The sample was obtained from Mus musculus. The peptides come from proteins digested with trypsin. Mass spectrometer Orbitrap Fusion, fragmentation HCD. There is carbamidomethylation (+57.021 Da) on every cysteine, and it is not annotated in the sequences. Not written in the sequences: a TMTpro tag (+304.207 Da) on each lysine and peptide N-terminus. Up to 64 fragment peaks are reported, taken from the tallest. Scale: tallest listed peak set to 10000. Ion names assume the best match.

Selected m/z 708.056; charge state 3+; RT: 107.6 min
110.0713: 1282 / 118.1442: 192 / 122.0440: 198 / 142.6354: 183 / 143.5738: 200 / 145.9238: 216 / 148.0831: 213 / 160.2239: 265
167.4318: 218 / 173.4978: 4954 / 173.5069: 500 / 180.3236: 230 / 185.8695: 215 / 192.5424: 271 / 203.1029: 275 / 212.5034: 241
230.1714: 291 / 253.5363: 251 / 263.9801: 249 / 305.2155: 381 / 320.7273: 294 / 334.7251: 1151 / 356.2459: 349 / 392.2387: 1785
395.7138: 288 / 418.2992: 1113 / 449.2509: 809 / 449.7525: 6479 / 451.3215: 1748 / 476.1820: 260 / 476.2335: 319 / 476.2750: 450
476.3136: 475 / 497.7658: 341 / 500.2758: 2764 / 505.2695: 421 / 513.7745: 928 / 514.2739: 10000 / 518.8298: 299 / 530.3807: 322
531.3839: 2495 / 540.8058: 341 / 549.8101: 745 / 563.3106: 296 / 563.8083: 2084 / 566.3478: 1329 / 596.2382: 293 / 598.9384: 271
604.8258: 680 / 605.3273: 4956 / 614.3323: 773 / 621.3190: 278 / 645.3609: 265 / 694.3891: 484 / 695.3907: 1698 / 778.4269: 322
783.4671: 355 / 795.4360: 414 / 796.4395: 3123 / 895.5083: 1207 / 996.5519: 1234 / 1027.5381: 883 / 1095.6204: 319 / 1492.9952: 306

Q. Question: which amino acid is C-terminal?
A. K (lysine).

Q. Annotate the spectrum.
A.
- 451.3215: y(1)
- 566.3478: y(2)
- 695.3907: y(3)
- 796.4395: y(4)
- 895.5083: y(5)
- 996.5519: y(6)
- 1095.6204: y(7)
- 418.2992: b(1)
- 531.3839: b(2)
- 334.7251: b(3)(2+)
- 783.4671: b(4)
- 392.2387: b(4)(2+)
- 449.7525: b(5)(2+)
- 1027.5381: b(6)
- 514.2739: b(6)(2+)
- 563.8083: b(7)(2+)
- 614.3323: b(8)(2+)
- 778.4269: y(4)-H2O
- 505.2695: b(6)-H2O(2+)
- 605.3273: b(8)-H2O(2+)
- 110.0713: imm(H)
- 305.2155: tag ion

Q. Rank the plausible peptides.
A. ILHDDEVTVTEDK
Estimated probability: 99%

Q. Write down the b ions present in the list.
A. b1, b2, b3, b4, b5, b6, b7 and b8.

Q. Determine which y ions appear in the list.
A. y1, y2, y3, y4, y5, y6 and y7.

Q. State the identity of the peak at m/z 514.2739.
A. The signal at m/z 514.2739 is annotated b(6)(2+): the first 6 residues (ILHDDE), charge 2+.

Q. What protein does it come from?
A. Large ribosomal subunit protein P1 (Rplp1, P47955), residues 15 to 27.